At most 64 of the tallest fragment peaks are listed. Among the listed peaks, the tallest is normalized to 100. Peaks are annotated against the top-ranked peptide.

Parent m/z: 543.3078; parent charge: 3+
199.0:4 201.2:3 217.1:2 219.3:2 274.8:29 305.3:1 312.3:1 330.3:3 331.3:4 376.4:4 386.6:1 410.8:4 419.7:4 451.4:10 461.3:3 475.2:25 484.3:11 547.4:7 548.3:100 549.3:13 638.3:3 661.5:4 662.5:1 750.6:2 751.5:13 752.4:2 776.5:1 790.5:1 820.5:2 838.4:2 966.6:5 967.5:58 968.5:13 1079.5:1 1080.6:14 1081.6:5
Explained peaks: y1 +K(itraq8) at 451.4, y2 +P at 548.3, y2^2+ at 274.8, y3 +L at 661.5, y3^2+ at 331.3, y4 +E at 790.5, b2 +(itraq8)-W(diox)D at 638.3, b3 +L at 751.5, b4 +S at 838.4, b4^2+ at 419.7, b5 +E at 967.5, b5^2+ at 484.3, b6 +L at 1080.6, b4-H2O at 820.5, b4-H2O^2+ at 410.8, b5-H2O^2+ at 475.2, y2 13C at 549.3, y3 13C at 662.5, b3 13C at 752.4, b5 13C at 968.5, b6 13C at 1081.6
Possible peptides:
1. (itraq8)-W(diox)DLSELPK(itraq8), probability 0.90
PTMs: an iTRAQ 8-plex tag on the N-terminus, dioxidation on W1 and an iTRAQ 8-plex tag on K8 | Elemental formula: C60[13C]14H118N16[15N]2O22 | Share of listed intensity explained: 89% | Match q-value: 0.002 | Protein: RNA helicase (Ddx17, A6HSS3)

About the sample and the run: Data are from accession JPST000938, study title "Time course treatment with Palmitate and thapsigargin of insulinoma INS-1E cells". Derived from Rattus rattus. Sample conditions: material: INS-1E insulinoma cells; strain: INS-1E. The proteins had been digested by trypsin. Instrument used: LTQ Orbitrap Velos. Fragmentation used: CID. Fragment tolerance: 0.5 m/z.